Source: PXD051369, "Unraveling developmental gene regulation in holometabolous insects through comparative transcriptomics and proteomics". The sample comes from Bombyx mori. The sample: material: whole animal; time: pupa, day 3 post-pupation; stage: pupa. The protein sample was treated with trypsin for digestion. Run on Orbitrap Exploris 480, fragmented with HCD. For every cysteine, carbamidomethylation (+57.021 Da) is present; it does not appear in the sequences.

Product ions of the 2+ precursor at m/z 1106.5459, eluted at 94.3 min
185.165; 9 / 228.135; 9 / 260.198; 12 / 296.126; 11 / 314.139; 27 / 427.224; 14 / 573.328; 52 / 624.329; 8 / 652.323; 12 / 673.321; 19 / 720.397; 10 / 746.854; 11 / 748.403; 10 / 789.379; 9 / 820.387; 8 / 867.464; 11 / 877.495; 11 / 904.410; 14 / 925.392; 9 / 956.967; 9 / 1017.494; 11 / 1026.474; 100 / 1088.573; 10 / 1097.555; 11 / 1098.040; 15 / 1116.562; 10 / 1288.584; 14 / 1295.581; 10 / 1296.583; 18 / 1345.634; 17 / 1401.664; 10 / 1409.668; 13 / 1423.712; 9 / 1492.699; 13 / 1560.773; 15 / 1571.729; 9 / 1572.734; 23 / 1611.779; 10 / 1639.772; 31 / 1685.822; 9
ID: LWSAGHHDIVNDFFPSEIK, probability 0.99
Mods: none | Molecular formula: C103H146N26O29 | Explained intensity: 52% | Measured neutral mass: 2211.077 Da
Annotation: 573.328 y5, 1639.772 b14, 673.321 b12 2+, 1345.634 b12, 1560.773 y13, 1098.040 precursor-NH3 2+, 904.410 b8, 427.224 int PSEI, 1492.699 b13, 260.198 y2, 652.323 b6, 1017.494 b9, 746.854 b13 2+, 867.464 y7, 1116.562 b10, 720.397 y6, 1088.573 a10, 1611.779 a14, 789.379 b7, 1423.712 y12, 956.967 y17 2+, 820.387 b14 2+, 624.329 a6